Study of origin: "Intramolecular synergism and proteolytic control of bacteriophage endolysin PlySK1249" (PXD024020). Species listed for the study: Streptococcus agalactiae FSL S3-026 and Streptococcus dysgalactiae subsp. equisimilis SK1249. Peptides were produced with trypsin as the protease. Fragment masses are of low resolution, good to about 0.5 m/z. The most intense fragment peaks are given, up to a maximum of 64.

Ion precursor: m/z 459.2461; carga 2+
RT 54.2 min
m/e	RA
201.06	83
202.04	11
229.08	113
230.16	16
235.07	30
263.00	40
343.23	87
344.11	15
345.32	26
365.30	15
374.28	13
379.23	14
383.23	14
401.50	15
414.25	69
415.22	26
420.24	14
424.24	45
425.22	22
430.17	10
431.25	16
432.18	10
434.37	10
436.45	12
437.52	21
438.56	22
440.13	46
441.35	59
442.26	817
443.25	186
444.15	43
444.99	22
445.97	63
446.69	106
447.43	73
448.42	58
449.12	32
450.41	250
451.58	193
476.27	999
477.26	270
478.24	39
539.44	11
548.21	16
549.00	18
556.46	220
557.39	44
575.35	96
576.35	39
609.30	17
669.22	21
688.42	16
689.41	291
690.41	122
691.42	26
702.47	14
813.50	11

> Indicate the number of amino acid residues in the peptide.
A total of 8 residues.

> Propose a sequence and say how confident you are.
DLNVPGFR
P(correct): 99%

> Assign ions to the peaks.
476.27 = y4 | 575.35 = y5 | 689.41 = y6 | 345.32 = y6^2 | 229.08 = b2 | 343.23 = b3 | 442.26 = b4 | 424.24 = b4-H2O | 201.06 = a2 | 414.25 = a4 | 450.41 = prec-H2O^2 | 443.25 = b4 M+1 | 477.26 = y4 M+1 | 576.35 = y5 M+1 | 690.41 = y6 M+1

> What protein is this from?
Trigger factor (tig, Q8E7Q0, Streptococcus agalactiae), residues 38 to 45.

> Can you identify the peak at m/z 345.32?
The ion at m/z 345.32 is y6^2, corresponding to the last 6 residues (NVPGFR), charge 2+.